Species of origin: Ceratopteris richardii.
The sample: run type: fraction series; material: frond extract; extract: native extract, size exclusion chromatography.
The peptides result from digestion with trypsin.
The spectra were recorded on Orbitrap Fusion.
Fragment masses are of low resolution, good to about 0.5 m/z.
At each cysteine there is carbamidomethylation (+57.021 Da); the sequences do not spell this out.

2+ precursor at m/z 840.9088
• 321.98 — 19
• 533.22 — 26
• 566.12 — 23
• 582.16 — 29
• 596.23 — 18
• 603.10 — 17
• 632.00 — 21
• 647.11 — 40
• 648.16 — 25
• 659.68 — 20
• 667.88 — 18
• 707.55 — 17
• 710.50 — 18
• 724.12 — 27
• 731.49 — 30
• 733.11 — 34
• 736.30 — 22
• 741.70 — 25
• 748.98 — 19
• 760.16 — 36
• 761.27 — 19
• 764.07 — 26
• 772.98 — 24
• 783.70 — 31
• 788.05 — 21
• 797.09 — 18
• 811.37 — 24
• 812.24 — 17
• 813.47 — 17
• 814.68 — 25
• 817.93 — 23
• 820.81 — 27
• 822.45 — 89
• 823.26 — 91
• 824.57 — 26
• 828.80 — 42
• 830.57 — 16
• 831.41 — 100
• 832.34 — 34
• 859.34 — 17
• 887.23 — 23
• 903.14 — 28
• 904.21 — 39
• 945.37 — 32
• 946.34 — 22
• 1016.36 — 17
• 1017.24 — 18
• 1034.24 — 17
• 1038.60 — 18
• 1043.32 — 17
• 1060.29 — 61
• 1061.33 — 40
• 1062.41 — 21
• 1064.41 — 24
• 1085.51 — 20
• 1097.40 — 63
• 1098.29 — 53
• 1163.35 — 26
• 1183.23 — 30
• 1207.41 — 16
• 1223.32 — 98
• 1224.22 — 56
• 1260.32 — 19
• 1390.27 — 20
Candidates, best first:
- ESLQYDNALNELGSK: almost certain
Elemental formula: C71H113N19O28 | Theoretical neutral mass: 1679.8002 Da | Error: +1.7 ppm | Share of listed intensity explained: 33% | Backbone bonds with an ion: 8 of 14 | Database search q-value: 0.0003 | Observed mass: 1679.803 Da
Assigned peaks:
y5	533.22
y6 +N	647.11
y7 +L	760.16
y9 +NA	945.37
y10 +D	1060.29
y11 +Y	1223.32
y13^2+ +LQ	733.11
b6	736.30
b9 +NAL	1034.24
b12 +NEL	1390.27
y10-NH3	1043.32
b5-H2O	603.10
b8-H2O	903.14
b9-H2O	1016.36
b9-NH3	1017.24
b11-NH3	1260.32
y7 13C	761.27
y9 13C	946.34
y10 13C	1061.33
y11 13C	1224.22